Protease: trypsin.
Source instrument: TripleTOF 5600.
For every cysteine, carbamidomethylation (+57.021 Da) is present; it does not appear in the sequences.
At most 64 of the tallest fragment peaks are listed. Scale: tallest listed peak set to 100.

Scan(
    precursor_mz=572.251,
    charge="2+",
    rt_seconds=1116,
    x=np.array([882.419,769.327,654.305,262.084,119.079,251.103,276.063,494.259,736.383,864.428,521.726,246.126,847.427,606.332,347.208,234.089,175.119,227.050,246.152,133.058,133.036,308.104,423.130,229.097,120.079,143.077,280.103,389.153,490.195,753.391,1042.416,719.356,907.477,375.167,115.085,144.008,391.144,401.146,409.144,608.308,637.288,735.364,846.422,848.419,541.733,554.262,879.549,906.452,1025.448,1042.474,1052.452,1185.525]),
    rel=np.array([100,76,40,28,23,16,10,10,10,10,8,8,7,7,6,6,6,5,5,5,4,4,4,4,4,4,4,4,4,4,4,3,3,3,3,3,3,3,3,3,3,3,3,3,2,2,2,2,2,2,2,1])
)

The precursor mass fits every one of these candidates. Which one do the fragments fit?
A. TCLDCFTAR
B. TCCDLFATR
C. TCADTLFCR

Option A: TCLDCFTAR.

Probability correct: 0.99
Marked peaks: y7 (882.42) | y6 (769.33) | y5 (654.31) | b2 (262.08) | internal-DC (276.06) | y8²⁺ (521.73) | y3 (347.21) | a2 (234.09) | y1 (175.12) | y2 (246.15) | internal-CF (308.10) | internal-DCF (423.13) | imm. F (120.08) | b4 (490.20) | b3 (375.17) | y5-NH3 (637.29)